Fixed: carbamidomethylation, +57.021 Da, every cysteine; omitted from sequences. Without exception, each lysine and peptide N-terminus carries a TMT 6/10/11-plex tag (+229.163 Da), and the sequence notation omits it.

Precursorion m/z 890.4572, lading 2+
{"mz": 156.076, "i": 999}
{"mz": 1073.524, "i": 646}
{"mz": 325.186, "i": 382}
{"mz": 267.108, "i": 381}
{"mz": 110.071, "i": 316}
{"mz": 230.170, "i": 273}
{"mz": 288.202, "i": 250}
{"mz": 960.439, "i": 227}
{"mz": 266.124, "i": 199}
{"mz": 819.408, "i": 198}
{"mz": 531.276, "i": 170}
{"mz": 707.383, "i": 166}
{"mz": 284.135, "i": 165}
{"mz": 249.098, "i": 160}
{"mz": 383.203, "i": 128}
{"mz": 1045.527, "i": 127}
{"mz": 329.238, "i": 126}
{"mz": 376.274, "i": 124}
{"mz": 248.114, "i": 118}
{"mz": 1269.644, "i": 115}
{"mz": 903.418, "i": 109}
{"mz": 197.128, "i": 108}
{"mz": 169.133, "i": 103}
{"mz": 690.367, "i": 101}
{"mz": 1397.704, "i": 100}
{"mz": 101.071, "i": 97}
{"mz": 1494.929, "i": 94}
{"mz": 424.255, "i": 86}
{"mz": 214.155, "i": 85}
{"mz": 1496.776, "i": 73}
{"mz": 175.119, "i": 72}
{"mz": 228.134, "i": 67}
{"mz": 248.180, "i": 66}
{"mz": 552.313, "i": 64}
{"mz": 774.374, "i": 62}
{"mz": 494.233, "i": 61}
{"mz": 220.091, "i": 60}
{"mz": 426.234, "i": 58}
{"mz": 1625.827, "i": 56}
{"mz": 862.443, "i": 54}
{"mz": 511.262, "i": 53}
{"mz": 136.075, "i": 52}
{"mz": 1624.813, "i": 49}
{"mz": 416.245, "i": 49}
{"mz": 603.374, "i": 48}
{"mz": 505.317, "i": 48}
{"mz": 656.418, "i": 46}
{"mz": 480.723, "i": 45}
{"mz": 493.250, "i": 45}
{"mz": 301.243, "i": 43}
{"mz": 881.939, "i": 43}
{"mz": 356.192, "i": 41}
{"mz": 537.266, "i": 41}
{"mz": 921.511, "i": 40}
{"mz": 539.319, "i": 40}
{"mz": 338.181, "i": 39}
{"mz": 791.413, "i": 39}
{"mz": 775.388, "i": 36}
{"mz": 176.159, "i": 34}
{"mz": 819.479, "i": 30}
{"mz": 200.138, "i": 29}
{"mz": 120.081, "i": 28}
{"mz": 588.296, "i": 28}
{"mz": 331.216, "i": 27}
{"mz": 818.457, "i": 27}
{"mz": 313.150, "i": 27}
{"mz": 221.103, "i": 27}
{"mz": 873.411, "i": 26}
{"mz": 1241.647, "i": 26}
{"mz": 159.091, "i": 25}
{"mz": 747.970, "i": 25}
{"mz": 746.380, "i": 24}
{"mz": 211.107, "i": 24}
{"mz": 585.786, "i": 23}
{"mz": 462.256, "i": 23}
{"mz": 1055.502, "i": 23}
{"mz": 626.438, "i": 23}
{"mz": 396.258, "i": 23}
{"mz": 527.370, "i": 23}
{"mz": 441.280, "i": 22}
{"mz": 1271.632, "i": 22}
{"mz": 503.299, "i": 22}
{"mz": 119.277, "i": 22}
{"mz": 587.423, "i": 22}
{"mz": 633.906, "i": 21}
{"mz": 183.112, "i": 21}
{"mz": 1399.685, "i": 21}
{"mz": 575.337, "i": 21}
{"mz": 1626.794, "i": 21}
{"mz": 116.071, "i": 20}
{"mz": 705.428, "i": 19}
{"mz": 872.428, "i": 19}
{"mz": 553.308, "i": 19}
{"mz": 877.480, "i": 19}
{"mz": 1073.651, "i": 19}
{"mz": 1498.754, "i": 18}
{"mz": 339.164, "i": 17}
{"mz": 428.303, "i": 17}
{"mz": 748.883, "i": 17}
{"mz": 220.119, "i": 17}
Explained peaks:
ion	m/z
y1	156.076
y2	284.135
y3	383.203
y4	511.262
y6	707.383
y8	877.480
b1	416.245
b2	531.276
b3	588.296
b4	774.374
b5	903.418
b6	960.439
b7	1073.524
b9	1269.644
b10	1397.704
b11	1496.776
y2-H2O	266.124
y2-NH3	267.108
y4-H2O	493.250
y4-NH3	494.233
a4	746.380
a7	1045.527
a9	1241.647
parent-NH3++	881.939
internal-PV-CO	169.133
internal-PV	197.128
internal-VQ-CO	200.138
internal-VQ	228.134
internal-PVQ	325.186
internal-QVQ	356.192
internal-PVQV	424.255
internal-PVQVQ	552.313
imm(Q)	101.071
imm(H)	110.071
imm(W)	159.091
intact tag	230.170
Leading candidate: WDGWEGLPVQVQH (0.99)
Elemental formula: C80[13C]4H119N20[15N]O22
Calculated mass: 1778.8943 Da
Precursor mass error: +3.1 ppm
Explained intensity: 65%
Neutral mass: 1778.900 Da
Cleavage: one end was not made by the enzyme

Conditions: Species of origin: Oceanidesulfovibrio marinus. Conditions of this sample: run type: fraction series; strain: CS1; material: cells. The proteins underwent trypsin digestion. The spectra come from Q Exactive Plus, and fragmentation was by HCD.